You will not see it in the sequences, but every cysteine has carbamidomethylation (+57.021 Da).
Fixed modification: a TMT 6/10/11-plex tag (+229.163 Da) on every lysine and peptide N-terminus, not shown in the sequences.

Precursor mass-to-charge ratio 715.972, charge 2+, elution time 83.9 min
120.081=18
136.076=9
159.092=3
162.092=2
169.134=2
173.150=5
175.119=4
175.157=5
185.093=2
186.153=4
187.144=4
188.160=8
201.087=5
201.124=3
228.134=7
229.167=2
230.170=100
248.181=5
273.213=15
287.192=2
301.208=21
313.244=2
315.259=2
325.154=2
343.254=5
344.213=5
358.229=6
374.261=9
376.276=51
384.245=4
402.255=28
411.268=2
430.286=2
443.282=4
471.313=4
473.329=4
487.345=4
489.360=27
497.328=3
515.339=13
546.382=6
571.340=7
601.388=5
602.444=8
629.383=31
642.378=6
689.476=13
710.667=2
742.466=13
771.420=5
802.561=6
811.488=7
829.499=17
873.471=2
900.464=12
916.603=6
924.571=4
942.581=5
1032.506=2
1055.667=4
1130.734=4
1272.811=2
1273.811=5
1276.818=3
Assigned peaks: 376.276: y1, 489.360: y2, 602.444: y3, 689.476: y4, 802.561: y5, 916.603: y6, 1130.734: y8, 301.208: b1, 402.255: b2, 515.339: b3, 629.383: b4, 742.466: b5, 829.499: b6, 942.581: b7, 1055.667: b8, 384.245: b2-H2O, 497.328: b3-H2O, 811.488: b6-H2O, 924.571: b7-H2O, 273.213: a1, 374.261: a2, 487.345: a3, 601.388: a4, 201.124: internal LS, 228.134: internal LN, 230.170: whole tag
Call: ATLNLSLLK (confident)
Modifications: only the fixed ones; Chemical formula: C60[13C]8H121N13[15N]2O17; Theoretical neutral mass: 1429.9274 Da; Bond coverage: 8 of 8; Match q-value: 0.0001; Protein: Thiosulfate sulfurtransferase (Tst, P52196); Position in protein: 155-163; Organism: Mus musculus; Measured neutral mass: 1429.929 Da

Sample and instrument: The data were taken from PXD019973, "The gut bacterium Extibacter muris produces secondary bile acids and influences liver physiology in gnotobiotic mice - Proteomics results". The analysed material came from Mus musculus. Sample conditions: material: liver. Digestion enzyme: trypsin. Measurements were performed with Q Exactive HF as the instrument.